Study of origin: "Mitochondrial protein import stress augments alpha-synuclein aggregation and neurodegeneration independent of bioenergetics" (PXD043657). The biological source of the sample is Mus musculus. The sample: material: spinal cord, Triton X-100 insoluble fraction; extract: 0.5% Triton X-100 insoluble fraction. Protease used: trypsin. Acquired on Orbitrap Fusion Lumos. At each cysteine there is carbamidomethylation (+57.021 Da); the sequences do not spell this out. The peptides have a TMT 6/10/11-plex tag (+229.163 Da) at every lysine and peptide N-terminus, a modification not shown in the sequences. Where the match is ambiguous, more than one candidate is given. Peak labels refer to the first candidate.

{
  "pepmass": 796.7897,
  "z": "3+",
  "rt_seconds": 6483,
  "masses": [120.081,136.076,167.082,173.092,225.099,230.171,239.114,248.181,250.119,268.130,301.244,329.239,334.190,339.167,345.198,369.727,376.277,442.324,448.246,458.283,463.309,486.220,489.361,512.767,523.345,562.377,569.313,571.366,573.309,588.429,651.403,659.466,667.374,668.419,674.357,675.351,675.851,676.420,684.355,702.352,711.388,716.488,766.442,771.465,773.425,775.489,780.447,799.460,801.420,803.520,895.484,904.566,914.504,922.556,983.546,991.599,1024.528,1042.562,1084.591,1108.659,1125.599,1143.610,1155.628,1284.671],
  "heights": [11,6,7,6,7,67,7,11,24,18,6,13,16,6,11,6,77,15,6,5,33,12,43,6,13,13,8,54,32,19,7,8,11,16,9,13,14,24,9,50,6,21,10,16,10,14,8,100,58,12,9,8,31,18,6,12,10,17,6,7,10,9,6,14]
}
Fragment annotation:
230.171: tag ion
301.244: a1+
329.239: b1+
376.277: y1+
442.324: b2+
486.220: PSTAE internal
489.361: y2+
571.366: b3+
588.429: y3+
659.466: y4+
668.419: b4+
716.488: y5+
771.465: a5+
799.460: b5+
803.520: y6+
904.566: y7+
983.546: b7+
991.599: y8+
1084.591: b8+
1155.628: b9+
1284.671: b10+
Top hit: VLEPMPSTAEISTSGAVLK - 99%
Modified residues: only the fixed ones | Elemental formula: C100[13C]8H184N22[15N]2O33S | Calculated mass: 2387.3387 Da | Precursor error: +3.6 ppm | Intensity explained: 47% | Bond coverage: 17 of 18 | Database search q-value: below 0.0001 | Protein's organism: Mus musculus | Residues whose order the peaks leave open: P6-S7
Probably co-isolated: HTQAVEELTEQLEQFK, charge 3, m/z 796.77; its peaks: y2+ 523.345, y3+ 651.403, b4+ 667.374, b5+ 766.442, y4+ 780.447, b6+ 895.484, b7+ 1024.528